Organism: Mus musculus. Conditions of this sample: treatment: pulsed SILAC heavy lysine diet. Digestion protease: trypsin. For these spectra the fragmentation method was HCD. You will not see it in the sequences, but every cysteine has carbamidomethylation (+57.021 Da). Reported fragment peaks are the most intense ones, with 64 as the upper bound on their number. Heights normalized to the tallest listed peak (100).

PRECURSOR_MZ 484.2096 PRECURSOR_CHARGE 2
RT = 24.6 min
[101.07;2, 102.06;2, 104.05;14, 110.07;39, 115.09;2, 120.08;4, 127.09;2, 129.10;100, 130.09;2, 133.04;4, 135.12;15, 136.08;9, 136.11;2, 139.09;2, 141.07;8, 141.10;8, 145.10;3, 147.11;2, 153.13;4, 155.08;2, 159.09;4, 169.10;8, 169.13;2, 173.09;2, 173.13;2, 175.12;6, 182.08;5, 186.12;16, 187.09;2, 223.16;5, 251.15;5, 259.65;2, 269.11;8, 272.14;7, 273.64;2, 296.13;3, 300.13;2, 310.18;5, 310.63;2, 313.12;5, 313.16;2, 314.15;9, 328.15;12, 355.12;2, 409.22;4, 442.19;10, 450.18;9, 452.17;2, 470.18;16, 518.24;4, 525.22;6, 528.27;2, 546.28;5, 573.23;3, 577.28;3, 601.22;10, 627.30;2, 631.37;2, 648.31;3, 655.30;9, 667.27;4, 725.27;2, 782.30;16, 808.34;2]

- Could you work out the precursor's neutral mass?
  From (m/z − 1.00728) × 2 we get 966.405 Da.

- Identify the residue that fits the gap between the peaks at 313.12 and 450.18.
  Peak-to-peak difference 137.06; matches histidine (H), residue mass 137.06.

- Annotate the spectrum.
  182.08 y1 +Y
313.12 y2 +M
450.18 y3 +H
725.27 y6 +GSM
782.30 y7 +G
186.12 b2 +GK
518.24 b6
655.30 b7 +H
328.15 b7^2
169.10 b2-NH3
627.30 a7
104.05 immonium M
110.07 immonium H
136.08 immonium Y

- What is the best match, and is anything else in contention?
  GKGGSMHMY [very strong]

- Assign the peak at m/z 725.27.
  Peak m/z 725.27 -> y6: the last 6 residues (GSMHMY), charge 1+.

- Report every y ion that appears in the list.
  y1, y2, y3, y6 and y7.

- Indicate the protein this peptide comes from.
  Pyruvate dehydrogenase E1 component subunit alpha, somatic form, mitochondrial (Pdha1, P35486), residues 148 to 156 (not unique: other genes encoding it, 1).

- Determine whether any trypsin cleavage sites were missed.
  Total missed: 1 (after K2).